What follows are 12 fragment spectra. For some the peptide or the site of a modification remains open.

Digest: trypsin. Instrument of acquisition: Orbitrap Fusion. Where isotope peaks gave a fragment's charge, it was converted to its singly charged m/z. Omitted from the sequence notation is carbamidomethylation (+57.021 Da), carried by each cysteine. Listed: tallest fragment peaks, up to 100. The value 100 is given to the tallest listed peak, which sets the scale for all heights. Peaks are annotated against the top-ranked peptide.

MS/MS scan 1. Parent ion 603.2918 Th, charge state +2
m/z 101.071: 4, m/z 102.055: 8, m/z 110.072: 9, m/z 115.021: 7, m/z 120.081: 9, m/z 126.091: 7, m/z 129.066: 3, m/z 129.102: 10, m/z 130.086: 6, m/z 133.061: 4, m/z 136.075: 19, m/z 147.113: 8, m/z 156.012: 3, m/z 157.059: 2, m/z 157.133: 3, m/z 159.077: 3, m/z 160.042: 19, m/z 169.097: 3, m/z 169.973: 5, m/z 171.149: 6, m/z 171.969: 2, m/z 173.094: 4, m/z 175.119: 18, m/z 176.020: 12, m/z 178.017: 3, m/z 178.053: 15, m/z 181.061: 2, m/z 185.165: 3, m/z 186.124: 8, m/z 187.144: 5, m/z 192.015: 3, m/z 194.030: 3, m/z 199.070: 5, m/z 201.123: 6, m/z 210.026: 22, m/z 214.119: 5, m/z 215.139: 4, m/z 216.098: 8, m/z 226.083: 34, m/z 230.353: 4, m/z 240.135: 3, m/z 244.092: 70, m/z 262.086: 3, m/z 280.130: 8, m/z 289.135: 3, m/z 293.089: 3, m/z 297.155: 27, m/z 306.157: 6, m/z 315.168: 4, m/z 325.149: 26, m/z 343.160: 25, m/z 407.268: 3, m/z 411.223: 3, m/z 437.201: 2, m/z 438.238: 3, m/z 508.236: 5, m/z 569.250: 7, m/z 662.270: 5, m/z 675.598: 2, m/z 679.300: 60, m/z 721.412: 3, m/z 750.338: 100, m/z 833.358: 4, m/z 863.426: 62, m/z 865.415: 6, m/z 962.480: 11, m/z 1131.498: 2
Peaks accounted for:
- 101.071: internal AG-CO
- 102.055: a1
- 129.066: internal AG
- 175.119: y1
- 186.124: internal NV-CO
- 214.119: internal NV
- 216.098: a2
- 226.083: b2-H2O
- 244.092: b2
- 289.135: y2-NH3
- 306.157: y2
- 315.168: a3
- 325.149: b3-H2O
- 343.160: b3
- 437.201: y3
- 438.238: b4-H2O
- 508.236: y4
- 662.270: y6-NH3
- 679.300: y6
- 750.338: y7
- 863.426: y8
- 962.480: y9
Candidates:
1) ENVLAGNAMMR - 99%
Mods: none
Monoisotopic mass: 1204.5693 Da

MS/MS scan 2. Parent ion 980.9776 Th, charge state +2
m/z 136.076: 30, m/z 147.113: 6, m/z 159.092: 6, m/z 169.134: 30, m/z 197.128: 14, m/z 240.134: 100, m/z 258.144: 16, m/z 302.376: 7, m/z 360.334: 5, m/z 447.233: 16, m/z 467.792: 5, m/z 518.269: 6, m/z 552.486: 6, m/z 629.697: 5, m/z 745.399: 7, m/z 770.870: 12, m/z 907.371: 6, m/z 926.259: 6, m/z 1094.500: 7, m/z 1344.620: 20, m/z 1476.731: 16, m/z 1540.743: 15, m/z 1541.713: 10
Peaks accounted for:
- 136.076: imm Y
- 147.113: y1
- 159.092: imm W
- 169.134: internal PV-CO
- 197.128: internal PV
- 240.134: b3-H2O
- 258.144: b3
- 447.233: y4
- 745.399: y7
- 770.870: y14^2
- 1344.620: y12
- 1540.743: y14
Candidates:
1) GTVYPVSYTM(ox)TNLAGGWK - 90%
Mods: oxidation on M10
Monoisotopic mass: 1959.9400 Da

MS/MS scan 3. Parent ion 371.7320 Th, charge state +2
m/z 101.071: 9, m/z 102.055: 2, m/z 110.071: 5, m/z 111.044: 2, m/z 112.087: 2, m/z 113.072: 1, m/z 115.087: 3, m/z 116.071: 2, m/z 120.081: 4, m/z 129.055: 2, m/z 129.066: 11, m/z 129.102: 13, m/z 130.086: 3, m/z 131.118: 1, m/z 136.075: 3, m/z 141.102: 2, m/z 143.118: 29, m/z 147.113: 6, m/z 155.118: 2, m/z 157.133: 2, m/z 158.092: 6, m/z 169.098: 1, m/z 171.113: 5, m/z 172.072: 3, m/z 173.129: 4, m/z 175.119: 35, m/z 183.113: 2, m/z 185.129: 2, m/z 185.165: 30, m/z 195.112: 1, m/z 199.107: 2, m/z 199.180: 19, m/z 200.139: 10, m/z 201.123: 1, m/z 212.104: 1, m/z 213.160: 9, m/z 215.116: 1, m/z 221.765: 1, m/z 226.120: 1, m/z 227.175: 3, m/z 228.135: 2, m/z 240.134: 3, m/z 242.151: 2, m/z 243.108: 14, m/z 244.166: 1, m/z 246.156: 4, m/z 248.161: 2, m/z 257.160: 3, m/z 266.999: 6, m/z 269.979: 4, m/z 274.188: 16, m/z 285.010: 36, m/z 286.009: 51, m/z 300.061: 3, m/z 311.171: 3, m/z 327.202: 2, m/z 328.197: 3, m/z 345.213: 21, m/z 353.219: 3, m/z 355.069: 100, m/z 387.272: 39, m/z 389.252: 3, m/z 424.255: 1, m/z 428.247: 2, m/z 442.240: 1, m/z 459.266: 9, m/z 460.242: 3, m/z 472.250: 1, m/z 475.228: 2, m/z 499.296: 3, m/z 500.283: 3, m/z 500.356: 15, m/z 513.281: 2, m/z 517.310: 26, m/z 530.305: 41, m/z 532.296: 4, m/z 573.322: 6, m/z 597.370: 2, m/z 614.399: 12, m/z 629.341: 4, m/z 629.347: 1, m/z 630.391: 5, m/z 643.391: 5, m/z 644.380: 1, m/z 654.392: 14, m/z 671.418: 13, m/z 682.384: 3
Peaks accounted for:
- 101.071: a2
- 112.087: imm R-NH3
- 129.066: b2
- 158.092: y1-NH3
- 175.119: y1
- 215.116: a3
- 243.108: b3
- 257.160: y2-NH3
- 274.188: y2
- 387.272: y3
- 500.356: y4
- 597.370: y5-NH3
- 614.399: y5
- 654.392: y6-NH3
- 671.418: y6
Candidates:
1) AGNILVR - 98%
Mods: none
Monoisotopic mass: 741.4497 Da

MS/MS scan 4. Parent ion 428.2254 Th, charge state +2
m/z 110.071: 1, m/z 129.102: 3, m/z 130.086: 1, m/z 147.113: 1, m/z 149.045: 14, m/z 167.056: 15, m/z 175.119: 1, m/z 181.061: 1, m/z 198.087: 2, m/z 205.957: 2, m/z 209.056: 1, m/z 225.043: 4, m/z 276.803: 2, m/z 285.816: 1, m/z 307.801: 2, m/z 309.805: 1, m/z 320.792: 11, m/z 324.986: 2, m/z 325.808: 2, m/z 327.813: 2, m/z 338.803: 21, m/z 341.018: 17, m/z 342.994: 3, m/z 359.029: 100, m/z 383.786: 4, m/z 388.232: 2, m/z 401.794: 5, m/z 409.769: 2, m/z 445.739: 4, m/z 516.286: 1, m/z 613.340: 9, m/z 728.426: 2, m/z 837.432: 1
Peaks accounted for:
- 175.119: y1
- 388.232: y4
- 516.286: y5
- 613.340: y6
Candidates:
1) QNPQGGVR - 90%
Mods: none
Monoisotopic mass: 854.4359 Da
Taxon: Homo sapiens

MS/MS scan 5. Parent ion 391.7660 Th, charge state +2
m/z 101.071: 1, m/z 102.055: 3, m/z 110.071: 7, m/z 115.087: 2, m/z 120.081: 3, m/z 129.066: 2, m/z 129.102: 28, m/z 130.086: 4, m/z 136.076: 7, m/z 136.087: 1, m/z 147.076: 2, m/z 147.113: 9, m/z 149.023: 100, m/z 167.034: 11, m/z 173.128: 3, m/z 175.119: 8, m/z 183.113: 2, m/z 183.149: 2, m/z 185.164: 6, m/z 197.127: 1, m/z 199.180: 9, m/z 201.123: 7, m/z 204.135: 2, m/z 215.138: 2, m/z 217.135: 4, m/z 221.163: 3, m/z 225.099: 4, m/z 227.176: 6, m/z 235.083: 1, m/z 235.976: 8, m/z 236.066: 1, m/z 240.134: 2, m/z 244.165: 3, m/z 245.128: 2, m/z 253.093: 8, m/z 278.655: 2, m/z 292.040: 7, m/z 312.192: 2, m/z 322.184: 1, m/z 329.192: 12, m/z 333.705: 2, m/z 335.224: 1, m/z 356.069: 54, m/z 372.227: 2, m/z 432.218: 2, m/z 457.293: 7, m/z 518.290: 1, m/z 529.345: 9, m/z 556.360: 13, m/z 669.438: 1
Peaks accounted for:
- 175.119: y1
- 199.180: a2
- 227.176: b2
- 329.192: y3
- 335.224: y6^2
- 457.293: y4
- 556.360: y5
- 669.438: y6
Candidates:
1) LLVKPGR - 99%
Mods: none
Monoisotopic mass: 781.5174 Da

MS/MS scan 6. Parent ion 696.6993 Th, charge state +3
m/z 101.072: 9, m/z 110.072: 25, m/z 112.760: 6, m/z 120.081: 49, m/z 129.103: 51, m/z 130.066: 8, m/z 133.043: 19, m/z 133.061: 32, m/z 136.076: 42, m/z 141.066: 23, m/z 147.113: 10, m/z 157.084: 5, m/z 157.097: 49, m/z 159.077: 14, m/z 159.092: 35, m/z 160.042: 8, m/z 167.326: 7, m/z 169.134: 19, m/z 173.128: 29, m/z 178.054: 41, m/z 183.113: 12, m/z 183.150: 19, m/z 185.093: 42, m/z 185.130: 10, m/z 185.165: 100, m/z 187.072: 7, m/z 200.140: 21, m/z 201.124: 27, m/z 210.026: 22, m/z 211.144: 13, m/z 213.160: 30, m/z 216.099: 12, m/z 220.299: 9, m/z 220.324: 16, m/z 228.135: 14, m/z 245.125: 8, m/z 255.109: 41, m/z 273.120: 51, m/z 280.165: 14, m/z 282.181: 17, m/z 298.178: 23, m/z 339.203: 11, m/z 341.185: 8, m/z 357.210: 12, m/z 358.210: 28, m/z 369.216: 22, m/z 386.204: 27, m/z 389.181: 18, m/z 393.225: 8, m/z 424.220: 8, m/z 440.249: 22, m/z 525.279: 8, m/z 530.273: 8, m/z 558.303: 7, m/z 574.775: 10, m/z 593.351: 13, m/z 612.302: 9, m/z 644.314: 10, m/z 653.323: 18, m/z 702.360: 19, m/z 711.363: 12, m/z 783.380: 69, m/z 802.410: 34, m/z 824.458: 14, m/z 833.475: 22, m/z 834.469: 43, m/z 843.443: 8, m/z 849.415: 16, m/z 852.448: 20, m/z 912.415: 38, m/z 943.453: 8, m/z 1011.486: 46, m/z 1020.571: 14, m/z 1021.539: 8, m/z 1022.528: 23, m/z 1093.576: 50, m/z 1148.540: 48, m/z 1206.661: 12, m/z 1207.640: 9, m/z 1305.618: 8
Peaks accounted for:
- 110.072: imm H
- 120.081: imm F
- 136.076: imm Y
- 141.066: b2-H2O
- 159.077: b2
- 245.125: a3
- 255.109: b3-H2O
- 273.120: b3
- 357.210: internal TVVG
- 358.210: a4
- 386.204: b4
- 393.225: internal VGVH
- 574.775: y10^2
- 644.314: y12-NH3^2
- 702.360: y13^2
- 783.380: y7
- 802.410: y15^2
- 824.458: b9-NH3
- 843.443: y16-NH3^2
- 912.415: y8
- 1011.486: y9
- 1148.540: y10
Candidates:
1) GTNLVTVVGVHVEPFGGYSR - 90%
Mods: none
Monoisotopic mass: 2087.0800 Da

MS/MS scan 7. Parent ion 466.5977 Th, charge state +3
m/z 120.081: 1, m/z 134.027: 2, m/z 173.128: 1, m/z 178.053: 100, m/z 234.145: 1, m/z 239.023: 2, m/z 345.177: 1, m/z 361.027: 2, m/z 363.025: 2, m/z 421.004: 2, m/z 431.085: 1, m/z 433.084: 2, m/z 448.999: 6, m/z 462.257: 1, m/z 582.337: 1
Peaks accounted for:
- 120.081: imm F
- 234.145: y2
- 345.177: y3-H2O
- 462.257: y4
- 582.337: b5
Candidates:
1) FLHLAPSAVVESK - 90%
Mods: none
Monoisotopic mass: 1396.7715 Da

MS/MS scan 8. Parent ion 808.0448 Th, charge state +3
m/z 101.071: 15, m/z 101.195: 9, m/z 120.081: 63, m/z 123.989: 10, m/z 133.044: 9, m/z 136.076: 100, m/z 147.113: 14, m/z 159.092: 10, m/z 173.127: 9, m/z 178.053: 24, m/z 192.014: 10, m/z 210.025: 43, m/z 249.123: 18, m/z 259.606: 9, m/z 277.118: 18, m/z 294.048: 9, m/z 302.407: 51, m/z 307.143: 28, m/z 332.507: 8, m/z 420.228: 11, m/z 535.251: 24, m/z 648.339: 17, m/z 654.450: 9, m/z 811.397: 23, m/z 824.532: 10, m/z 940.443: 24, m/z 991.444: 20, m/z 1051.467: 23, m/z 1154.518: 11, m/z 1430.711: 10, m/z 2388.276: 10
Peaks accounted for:
- 101.071: imm Q
- 120.081: imm F
- 133.044: imm C(cam)
- 136.076: imm Y
- 147.113: y1
- 249.123: a2
- 277.118: b2
- 307.143: y2
- 420.228: y3
- 535.251: y4
- 648.339: y5
- 811.397: y6
- 940.443: y7
- 991.444: b8
- 1051.467: y8-NH3
- 1154.518: b9
Candidates:
1) FEATRQEEYSLQEYLDLCK - 99%
Mods: only the fixed ones
Monoisotopic mass: 2421.1158 Da

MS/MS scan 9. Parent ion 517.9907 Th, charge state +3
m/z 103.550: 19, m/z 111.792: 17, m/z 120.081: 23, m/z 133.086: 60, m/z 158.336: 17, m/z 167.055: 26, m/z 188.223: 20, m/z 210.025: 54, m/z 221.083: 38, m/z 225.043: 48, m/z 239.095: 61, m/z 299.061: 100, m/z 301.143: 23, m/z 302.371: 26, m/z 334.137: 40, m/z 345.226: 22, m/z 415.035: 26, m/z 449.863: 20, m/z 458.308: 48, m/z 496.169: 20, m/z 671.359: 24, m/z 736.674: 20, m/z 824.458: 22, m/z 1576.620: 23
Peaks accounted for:
- 120.081: b2-H2O^2
- 345.226: y3
- 458.308: y4
Candidates:
1) KQIVVVAENLLGLR - 60%
2) something else - 40%

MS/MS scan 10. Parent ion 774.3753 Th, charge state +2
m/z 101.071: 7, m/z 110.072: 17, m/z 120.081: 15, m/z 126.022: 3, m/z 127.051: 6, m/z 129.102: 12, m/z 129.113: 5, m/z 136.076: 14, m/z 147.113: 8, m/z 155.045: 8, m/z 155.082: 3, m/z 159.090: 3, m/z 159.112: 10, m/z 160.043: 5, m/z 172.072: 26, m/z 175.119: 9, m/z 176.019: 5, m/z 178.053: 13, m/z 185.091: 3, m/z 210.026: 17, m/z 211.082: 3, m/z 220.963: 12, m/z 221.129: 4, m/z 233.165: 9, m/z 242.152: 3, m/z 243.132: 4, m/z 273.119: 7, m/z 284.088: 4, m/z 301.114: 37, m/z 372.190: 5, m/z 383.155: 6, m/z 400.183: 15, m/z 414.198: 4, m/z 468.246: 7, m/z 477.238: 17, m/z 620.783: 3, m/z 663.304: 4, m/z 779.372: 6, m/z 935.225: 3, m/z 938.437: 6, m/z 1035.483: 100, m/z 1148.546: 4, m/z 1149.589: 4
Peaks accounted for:
- 120.081: imm F
- 129.113: imm R
- 155.045: b2-NH3
- 155.082: internal PG
- 172.072: b2
- 175.119: y1
- 273.119: a3
- 284.088: b3-NH3
- 301.114: b3
- 372.190: a4
- 383.155: b4-NH3
- 400.183: b4
- 477.238: y5
- 663.304: y7
- 938.437: y10
- 1035.483: y11
Candidates:
1) GNEVLPGFAADSSAGR - 99%
Mods: none
Monoisotopic mass: 1546.7376 Da

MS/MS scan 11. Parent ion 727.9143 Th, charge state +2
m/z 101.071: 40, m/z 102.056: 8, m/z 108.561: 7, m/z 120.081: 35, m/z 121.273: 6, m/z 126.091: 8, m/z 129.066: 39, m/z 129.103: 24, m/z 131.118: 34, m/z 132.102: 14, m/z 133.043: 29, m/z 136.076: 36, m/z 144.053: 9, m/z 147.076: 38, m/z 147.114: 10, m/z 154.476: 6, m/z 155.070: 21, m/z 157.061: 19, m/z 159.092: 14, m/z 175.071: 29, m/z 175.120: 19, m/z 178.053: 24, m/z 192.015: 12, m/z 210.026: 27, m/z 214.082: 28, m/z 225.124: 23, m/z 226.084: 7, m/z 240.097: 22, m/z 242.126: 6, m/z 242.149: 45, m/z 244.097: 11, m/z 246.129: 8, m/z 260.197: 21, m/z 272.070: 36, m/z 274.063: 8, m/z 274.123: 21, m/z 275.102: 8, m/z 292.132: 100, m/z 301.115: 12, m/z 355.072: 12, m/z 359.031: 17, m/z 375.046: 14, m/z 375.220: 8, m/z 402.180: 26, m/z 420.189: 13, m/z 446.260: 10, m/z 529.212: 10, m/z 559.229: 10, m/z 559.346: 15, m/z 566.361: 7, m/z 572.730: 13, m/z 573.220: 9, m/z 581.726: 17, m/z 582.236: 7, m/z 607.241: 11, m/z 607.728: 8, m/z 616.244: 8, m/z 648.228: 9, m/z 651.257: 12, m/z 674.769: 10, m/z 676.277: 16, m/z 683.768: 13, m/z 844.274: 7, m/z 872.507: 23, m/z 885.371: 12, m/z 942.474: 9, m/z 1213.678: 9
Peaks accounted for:
- 101.071: imm Q
- 102.056: imm E
- 129.103: y1-H2O
- 147.114: y1
- 225.124: b2-NH3
- 242.149: b2
- 260.197: y2
- 375.220: y3
- 446.260: y4
- 559.346: y5
- 872.507: y8
- 1213.678: y11
Candidates:
1) LQQNVEALLADLK - 90%
Mods: none
Monoisotopic mass: 1453.8140 Da

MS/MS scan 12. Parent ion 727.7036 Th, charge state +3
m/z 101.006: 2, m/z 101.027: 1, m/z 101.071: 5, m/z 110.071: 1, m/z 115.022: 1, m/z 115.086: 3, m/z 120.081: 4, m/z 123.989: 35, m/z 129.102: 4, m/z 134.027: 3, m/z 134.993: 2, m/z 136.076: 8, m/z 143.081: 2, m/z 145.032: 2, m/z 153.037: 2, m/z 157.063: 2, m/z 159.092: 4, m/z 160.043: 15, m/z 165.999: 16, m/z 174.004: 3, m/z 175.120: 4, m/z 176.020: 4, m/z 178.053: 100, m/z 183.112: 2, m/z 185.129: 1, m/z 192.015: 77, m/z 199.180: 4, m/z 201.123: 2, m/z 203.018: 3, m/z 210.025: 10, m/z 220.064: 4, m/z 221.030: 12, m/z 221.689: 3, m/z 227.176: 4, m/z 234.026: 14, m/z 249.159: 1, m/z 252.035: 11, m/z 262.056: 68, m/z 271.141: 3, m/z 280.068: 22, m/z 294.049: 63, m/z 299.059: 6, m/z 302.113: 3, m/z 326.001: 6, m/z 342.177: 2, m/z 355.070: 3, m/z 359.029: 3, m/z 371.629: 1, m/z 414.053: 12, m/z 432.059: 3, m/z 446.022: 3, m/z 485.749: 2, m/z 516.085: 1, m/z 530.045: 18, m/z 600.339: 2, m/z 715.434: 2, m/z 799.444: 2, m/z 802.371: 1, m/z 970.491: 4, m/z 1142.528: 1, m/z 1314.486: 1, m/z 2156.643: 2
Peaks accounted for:
- 101.071: imm Q
- 115.086: a2
- 143.081: b2
- 159.092: imm W
- 175.120: y1
- 271.141: b3
- 342.177: b4
- 485.749: y9^2
- 970.491: y9
- 1142.528: y11
Candidates:
1) AAQALVDWLAGDPTGAKEPDR - 90%
Mods: none
Monoisotopic mass: 2180.0862 Da